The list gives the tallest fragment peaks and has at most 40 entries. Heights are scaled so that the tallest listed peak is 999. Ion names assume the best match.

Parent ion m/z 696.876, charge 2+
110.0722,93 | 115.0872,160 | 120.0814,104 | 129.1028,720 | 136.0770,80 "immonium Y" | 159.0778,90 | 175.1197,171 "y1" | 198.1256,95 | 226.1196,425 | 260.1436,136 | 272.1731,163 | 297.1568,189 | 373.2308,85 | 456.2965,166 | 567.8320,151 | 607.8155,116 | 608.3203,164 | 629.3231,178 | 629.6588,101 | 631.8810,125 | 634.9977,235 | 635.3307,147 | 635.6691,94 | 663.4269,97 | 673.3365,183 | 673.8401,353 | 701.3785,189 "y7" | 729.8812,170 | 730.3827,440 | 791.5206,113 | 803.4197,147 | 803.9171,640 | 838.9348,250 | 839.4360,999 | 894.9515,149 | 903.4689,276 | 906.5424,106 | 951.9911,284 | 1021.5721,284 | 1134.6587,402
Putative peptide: TVYTNLPVAGAMR (confidence 60%)

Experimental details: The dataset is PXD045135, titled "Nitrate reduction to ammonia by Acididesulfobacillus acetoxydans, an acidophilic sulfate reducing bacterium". In terms of species, the sample is from Acididesulfobacillus acetoxydans. Experimental condition: strain: DSM 29876; material: cells; medium: anoxic basal medium with glycerol and yeast extract; time: mid-exponential phase; treatment: sulfate as electron acceptor (20 mM sulfate). Digested with trypsin. Instrument and fragmentation method: Orbitrap Exploris 480, HCD.